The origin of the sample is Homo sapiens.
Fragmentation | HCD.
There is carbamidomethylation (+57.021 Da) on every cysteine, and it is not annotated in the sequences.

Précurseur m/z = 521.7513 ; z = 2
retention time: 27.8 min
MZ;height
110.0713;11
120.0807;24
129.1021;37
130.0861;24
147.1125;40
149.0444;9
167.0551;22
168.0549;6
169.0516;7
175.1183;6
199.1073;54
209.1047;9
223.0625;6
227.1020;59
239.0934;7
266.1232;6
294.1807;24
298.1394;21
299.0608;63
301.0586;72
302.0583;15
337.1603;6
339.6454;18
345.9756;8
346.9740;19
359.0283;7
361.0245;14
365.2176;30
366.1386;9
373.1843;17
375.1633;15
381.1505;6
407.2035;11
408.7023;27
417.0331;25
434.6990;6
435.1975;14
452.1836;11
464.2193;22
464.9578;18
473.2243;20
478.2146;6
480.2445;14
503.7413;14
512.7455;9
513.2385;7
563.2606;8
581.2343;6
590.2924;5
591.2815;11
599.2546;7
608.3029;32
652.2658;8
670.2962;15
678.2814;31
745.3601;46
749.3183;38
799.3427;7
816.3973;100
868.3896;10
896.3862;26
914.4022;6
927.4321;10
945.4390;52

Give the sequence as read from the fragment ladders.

The precursor's neutral mass is 1041.488 Da, given m/z 521.7513 and charge 2+.

y series, reading in from the C-terminus, initial value water plus a proton (19.018):
y1 147.1125: +128.0947 = K
y2 294.1807: +147.0682 = F
y3 365.2176: +71.0369 = A
y4 480.2445: +115.0269 = D
y5 608.3029: +128.0584 = Q
y6 745.3601: +137.0572 = H
y7 816.3973: +71.0372 = A
y8 945.4390: +129.0417 = E
Spacing between the final y ion and MH+: 97.06 = P

b ions, from the N-terminus, starting at a proton (1.007):
b2 227.1020: +226.0947 = possibly E + P
b3 298.1394: +71.0374 = A
b4 435.1975: +137.0581 = H
b5 563.2606: +128.0631 = Q
b6 678.2814: +115.0208 = D
b7 749.3183: +71.0369 = A
b8 896.3862: +147.0679 = F
Last b -> MH+ - H2O (whole peptide): 128.10 = K

It matches PEAHQDAFK, which is 1041.488 Da by calculation.

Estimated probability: 0.99
Labelled peaks: y7 = 816.3973 | b2 = 227.1020 | a2 = 199.1073 | y8 = 945.4390 | y6 = 745.3601 | y1 = 147.1125 | b7 = 749.3183 | y1-H2O = 129.1021 | y5 = 608.3029 | b6 = 678.2814 | y3 = 365.2176 | y7^2 = 408.7023 | b8 = 896.3862 | y1-NH3 = 130.0861 | imm F = 120.0807 | y2 = 294.1807 | y8-H2O^2 = 464.2193 | b3 = 298.1394 | y8^2 = 473.2243 | b6^2 = 339.6454 | y6^2 = 373.1843 | b7^2 = 375.1633 | y4 = 480.2445 | b4 = 435.1975 | a4 = 407.2035 | imm H = 110.0713 | y5-NH3 = 591.2815 | a8 = 868.3896 | y8-H2O = 927.4321 | prec-H2O^2 = 512.7455 | int. AH = 209.1047 | b5 = 563.2606 | prec-NH3^2 = 513.2385 | int. HQ = 266.1232 | int. HQD = 381.1505 | int. AHQ = 337.1603 | y5-H2O = 590.2924